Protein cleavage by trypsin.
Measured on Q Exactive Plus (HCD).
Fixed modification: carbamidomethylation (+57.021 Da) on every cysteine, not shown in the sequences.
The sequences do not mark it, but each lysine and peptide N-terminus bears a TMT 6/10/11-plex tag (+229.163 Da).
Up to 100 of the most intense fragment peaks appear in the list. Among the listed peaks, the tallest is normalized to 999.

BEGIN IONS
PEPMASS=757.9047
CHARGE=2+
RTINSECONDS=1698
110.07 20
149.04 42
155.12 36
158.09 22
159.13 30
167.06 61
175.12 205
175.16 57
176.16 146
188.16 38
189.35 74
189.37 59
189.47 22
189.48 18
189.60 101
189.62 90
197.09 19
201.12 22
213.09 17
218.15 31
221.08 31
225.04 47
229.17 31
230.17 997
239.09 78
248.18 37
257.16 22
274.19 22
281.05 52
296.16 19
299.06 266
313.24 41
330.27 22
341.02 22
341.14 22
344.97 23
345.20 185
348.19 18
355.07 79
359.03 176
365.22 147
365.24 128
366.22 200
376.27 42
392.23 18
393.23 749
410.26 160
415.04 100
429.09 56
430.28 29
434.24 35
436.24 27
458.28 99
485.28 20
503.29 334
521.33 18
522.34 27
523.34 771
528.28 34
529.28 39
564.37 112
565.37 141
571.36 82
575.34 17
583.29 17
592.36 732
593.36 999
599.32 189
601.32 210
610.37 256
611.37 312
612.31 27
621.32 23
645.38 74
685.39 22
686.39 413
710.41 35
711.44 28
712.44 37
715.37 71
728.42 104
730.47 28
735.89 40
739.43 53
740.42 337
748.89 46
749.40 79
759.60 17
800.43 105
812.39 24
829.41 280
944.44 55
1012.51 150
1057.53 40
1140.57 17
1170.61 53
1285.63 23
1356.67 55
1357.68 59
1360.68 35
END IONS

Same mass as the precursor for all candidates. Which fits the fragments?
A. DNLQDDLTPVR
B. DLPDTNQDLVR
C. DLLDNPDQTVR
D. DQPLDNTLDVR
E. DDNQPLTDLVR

Select C (DLLDNPDQTVR). The number of matched b and y ions is 4 for A, 6 for B, 15 for C, 4 for D and 4 for E.

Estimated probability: 0.99
Fragment assignments: 158.09 y1-NH3+; 175.12 y1+; 230.17 intact tag; 257.16 y2-NH3+; 274.19 y2+; 341.14 PDQ internal; 345.20 b1+; 430.28 a2+; 458.28 b2+; 485.28 y4-H2O+; 503.29 y4+; 571.36 b3+; 686.39 b4+; 715.37 y6+; 748.89 parent-H2O++; 749.40 parent-NH3++; 800.43 b5+; 812.39 y7-NH3+; 829.41 y7+; 944.44 y8+; 1012.51 b7+; 1057.53 y9+; 1140.57 b8+; 1170.61 y10+